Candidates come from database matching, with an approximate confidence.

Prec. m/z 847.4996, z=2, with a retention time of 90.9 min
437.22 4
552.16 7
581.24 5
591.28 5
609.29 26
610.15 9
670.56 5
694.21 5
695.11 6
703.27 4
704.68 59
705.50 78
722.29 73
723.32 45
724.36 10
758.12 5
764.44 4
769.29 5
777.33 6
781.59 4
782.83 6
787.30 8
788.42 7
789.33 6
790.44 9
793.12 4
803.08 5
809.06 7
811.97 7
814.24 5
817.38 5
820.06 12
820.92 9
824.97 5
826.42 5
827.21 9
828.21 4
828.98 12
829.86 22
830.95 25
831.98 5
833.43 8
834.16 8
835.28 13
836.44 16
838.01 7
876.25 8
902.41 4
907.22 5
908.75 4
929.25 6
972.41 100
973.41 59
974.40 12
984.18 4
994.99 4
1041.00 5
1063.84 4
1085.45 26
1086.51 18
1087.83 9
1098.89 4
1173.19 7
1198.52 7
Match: DGLPLLIPSNPVALFK [90%]
Modified residues: none | Chemical formula: C81H132N18O21 | Precursor error: +1.9 ppm | Matched intensity: 48% | Backbone bonds with an ion: 3 of 15 | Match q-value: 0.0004
Assignments: 581.24 (a6); 591.28 (b6-H2O); 609.29 (b6); 610.15 (b6 isotope); 704.68 (y13 2+); 722.29 (b7); 723.32 (b7 isotope); 972.41 (y9); 973.41 (y9 isotope); 1085.45 (y10); 1086.51 (y10 isotope)

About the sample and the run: Proteolysis: trypsin. For these spectra the fragmentation method was CID. Expect fragment mass errors of up to 0.5 m/z.